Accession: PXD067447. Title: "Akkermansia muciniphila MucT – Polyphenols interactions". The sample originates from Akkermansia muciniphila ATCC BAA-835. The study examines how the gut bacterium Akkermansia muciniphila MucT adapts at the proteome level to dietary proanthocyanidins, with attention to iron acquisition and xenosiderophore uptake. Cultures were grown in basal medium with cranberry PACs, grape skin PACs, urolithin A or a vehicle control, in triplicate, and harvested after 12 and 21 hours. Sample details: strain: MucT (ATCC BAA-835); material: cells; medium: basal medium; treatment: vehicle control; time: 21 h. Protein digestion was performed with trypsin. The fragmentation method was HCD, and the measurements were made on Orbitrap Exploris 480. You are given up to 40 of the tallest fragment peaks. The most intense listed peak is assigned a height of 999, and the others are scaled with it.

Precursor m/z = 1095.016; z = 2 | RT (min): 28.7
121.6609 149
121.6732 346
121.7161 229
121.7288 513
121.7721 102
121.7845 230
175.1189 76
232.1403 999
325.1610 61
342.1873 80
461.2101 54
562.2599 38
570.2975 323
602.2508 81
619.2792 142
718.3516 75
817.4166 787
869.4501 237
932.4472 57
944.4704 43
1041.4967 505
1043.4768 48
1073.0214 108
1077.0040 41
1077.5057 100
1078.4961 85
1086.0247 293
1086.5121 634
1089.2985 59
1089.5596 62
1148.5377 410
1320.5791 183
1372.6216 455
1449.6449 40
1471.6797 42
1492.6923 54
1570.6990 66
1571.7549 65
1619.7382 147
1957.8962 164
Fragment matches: 232.1403 = y2, 817.4166 = y9, 1086.5121 = prec-NH3²⁺, 1041.4967 = b10, 1372.6216 = b13, 1148.5377 = y12, 570.2975 = b5, 1086.0247 = prec-H2O²⁺, 869.4501 = b8, 1320.5791 = y14, 1957.8962 = b20, 1619.7382 = y17, 619.2792 = y7, 602.2508 = y7-NH3, 342.1873 = b3, 175.1189 = y1, 718.3516 = y8, 325.1610 = b3-NH3, 932.4472 = y10, 461.2101 = y5, 1471.6797 = b14, 1449.6449 = y15, 562.2599 = y6
Peptide: ANRVEGLEGDCIDVVGTGGDGR [0.99]
PTMs: none
Monoisotopic mass: 2188.0179 Da
Matched intensity: 72%
Bonds covered: 13 of 21
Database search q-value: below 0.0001
Protein match: Anthranilate phosphoribosyltransferase (trpD, B2ULG6)
Location: 264-285
Species: Akkermansia muciniphila
Precursor neutral mass: 2188.017 Da